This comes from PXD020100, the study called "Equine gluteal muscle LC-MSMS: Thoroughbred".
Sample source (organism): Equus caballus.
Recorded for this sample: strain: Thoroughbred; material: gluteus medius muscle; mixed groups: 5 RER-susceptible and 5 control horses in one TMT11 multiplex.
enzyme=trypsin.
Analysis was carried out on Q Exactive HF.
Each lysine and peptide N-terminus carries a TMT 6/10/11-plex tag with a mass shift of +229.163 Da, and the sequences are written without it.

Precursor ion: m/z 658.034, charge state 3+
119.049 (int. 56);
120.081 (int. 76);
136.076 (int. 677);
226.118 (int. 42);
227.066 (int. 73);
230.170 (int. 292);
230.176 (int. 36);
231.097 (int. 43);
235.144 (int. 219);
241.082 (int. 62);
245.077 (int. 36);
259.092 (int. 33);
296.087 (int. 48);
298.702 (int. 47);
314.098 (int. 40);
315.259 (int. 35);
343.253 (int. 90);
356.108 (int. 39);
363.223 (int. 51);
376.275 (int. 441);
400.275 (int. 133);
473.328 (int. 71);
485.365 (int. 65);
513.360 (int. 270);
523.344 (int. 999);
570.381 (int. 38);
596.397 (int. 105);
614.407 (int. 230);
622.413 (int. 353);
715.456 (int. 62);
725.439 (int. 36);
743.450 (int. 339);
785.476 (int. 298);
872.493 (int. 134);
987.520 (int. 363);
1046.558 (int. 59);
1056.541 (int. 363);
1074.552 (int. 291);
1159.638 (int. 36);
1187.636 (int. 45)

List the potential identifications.
LGLTEEDSIYVFK [99%]

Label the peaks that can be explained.
120.081 (imm. F); 136.076 (imm. Y); 227.066 (ED-H2O internal); 230.170 (whole tag); 231.097 (TE internal); 241.082 (EE-H2O internal); 245.077 (ED internal); 259.092 (EE internal); 315.259 (a(1)); 343.253 (b(1)); 376.275 (y(1)); 400.275 (b(2)); 485.365 (a(3)); 513.360 (b(3)); 523.344 (y(2)); 596.397 (b(4)-H2O); 614.407 (b(4)); 622.413 (y(3)); 715.456 (a(5)); 725.439 (b(5)-H2O); 743.450 (b(5)); 785.476 (y(4)); 872.493 (b(6)); 987.520 (b(7)); 1046.558 (a(8)); 1056.541 (b(8)-H2O); 1074.552 (b(8)); 1159.638 (a(9)); 1187.636 (b(9))

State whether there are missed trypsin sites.
The peptide contains none.

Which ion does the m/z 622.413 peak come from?
The signal at m/z 622.413 is annotated y(3): the last 3 residues (VFK), charge 1+.

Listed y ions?
y1, y2, y3 and y4.

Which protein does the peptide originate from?
Calsequestrin (CASQ1, A0A9L0SWM0), residues 121 to 133.